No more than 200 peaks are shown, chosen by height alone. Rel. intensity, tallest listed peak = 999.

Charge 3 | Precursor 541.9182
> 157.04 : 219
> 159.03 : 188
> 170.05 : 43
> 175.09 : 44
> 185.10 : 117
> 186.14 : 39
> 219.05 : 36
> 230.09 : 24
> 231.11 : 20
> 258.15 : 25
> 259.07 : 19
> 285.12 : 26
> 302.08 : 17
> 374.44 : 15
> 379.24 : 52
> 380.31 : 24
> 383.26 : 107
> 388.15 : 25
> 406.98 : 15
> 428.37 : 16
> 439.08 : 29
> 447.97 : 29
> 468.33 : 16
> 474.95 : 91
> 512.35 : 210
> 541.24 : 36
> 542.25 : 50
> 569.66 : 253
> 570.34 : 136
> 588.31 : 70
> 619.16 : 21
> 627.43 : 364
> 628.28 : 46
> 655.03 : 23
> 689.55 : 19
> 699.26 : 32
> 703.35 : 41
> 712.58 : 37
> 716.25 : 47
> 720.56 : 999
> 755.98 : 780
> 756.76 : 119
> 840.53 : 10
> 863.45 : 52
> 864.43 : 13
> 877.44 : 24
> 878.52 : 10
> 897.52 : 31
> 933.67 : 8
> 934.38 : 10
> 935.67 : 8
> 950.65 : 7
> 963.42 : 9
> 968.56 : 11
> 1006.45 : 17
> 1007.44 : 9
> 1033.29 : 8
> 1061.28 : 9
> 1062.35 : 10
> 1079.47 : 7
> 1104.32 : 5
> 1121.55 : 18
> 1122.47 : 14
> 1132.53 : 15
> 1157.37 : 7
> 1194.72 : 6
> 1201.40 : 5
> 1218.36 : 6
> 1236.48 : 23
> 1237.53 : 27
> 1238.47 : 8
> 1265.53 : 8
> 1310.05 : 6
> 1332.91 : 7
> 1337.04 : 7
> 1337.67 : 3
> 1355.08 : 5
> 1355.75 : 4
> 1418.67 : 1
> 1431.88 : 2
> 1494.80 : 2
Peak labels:
- y1 +R, 175.09
- y3 +GF, 379.24
- y6 2+ +TRE, 383.26
- y7 2+ +E, 447.97
- y8 2+ +E, 512.35
- y9 2+ +D, 569.66
- y10 2+ +D, 627.43
- y11 2+ +W, 720.56
- y12 2+ +A, 755.98
- b2 +IA, 185.10
- y7-NH3, 877.44
- y10-NH3, 1236.48
- b12-H2O 2+, 716.25
- a2 or y1-H2O, 157.04
- y11-H2O 3+ or y11-NH3 3+, 474.95
- W immonium, 159.03
- y7-NH3 M+1, 878.52
Suggested sequence: IAWDDEETREGFR (secure)
Mods: none
Elemental formula: C70H102N20O25
Monoisotopic mass: 1622.7325 Da
Mass error: +0.2 ppm
Bond coverage: 9 of 12
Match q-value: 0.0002
Protein: Propionyl-CoA carboxylase alpha chain, mitochondrial (pcca.L, A0A1L8HH71)
Location: 227-239
Protein's organism: Xenopus laevis
Residues whose order the peaks leave open: T8-E10, G11-F12

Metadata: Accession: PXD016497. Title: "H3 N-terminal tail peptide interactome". The analysed material came from Xenopus laevis. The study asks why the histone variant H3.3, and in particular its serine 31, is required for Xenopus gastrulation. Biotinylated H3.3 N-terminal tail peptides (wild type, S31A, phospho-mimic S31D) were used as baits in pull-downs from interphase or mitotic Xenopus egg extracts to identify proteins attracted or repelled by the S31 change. Sample conditions: material: egg extract; extract: biotinylated H3.3 N-terminal tail peptide pull-down, streptavidin beads. Proteins were cut into peptides with trypsin. Instrument = Orbitrap Fusion; fragmentation = HCD. Fragment tolerance: 0.5 m/z.